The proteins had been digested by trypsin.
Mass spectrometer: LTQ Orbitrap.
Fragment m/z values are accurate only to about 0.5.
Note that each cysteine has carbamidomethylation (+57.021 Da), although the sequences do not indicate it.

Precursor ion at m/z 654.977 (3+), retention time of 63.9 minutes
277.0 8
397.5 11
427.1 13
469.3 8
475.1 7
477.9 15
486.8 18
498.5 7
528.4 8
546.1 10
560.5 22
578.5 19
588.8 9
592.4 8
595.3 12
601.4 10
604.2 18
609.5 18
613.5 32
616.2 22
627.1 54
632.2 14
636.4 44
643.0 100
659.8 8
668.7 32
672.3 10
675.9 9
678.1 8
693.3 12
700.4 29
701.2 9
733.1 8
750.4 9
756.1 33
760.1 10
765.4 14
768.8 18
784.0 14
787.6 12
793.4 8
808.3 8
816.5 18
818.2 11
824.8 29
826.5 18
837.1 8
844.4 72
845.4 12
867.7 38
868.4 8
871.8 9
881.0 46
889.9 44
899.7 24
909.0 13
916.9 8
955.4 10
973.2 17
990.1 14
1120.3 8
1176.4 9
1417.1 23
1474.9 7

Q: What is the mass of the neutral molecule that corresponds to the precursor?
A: 1961.909 Da, i.e. (m/z − 1.00728) × 3.

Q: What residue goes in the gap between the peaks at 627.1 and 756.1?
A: Measured gap 129.0 versus residue mass 129.0: a match to glutamate (E).

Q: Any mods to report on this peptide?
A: No.

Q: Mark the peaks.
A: 613.5 -> y(5) | 700.4 -> y(6) | 844.4 -> y(8) | 973.2 -> y(9) | 1120.3 -> y(10) | 604.2 -> y(11)++ | 668.7 -> y(12)++ | 768.8 -> y(14)++ | 889.9 -> y(16)++ | 427.1 -> b(4) | 528.4 -> b(5) | 627.1 -> b(6) | 756.1 -> b(7) | 1176.4 -> b(11) | 588.8 -> b(11)++ | 632.2 -> b(12)++ | 675.9 -> b(13)++ | 733.1 -> b(14)++ | 784.0 -> b(15)++ | 909.0 -> b(17)++ | 659.8 -> y(12)-H2O++ | 816.5 -> y(15)-H2O++ | 881.0 -> y(16)-H2O++ | 560.5 -> b(10)++ or y(10)++ | 595.3 -> y(11)-H2O++ or y(5)-H2O | 845.4 -> y(8) M+1

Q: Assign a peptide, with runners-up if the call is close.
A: LAEITVESFEGSSDTSYK [confident]